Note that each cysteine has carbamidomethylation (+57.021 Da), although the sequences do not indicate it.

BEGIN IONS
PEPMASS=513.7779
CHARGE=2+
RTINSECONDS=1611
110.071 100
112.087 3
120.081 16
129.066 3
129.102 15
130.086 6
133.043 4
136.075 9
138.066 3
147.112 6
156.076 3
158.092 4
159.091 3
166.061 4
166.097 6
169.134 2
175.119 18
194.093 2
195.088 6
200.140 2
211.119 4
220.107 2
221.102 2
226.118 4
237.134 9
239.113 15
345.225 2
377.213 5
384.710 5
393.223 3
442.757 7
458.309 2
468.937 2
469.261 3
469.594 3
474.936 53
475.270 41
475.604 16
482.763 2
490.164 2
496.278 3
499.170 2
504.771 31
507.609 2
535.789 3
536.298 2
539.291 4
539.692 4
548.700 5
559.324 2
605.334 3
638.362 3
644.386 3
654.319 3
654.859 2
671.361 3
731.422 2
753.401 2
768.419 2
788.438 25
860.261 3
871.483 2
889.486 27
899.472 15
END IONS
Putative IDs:
1) HTGSWIGLR - 0.99
Formula: C46H71N15O12 | Calculated mass: 1025.5407 Da | Error: +0.6 ppm | Explained intensity: 45% | Backbone bonds with an ion: 7 of 8 | Protein: Low affinity immunoglobulin epsilon Fc receptor (FCER2, P06734) | Protein positions: 216-224 | Organism: Homo sapiens | Measured neutral mass: 1025.541 Da
Fragment matches: y1 at 175.119; y3 at 345.225; y4 at 458.309; y5 at 644.386; y6 at 731.422; y7 at 788.438; y8 at 889.486; b2 at 239.113; y1-NH3 at 158.092; y8-H2O at 871.483; b2-H2O at 221.102; a2 at 211.119; parent-H2O^2+ at 504.771; immonium H at 110.071; immonium R-NH3 at 112.087; immonium W at 159.091

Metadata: The analysed material came from Homo sapiens. Frag. method: HCD.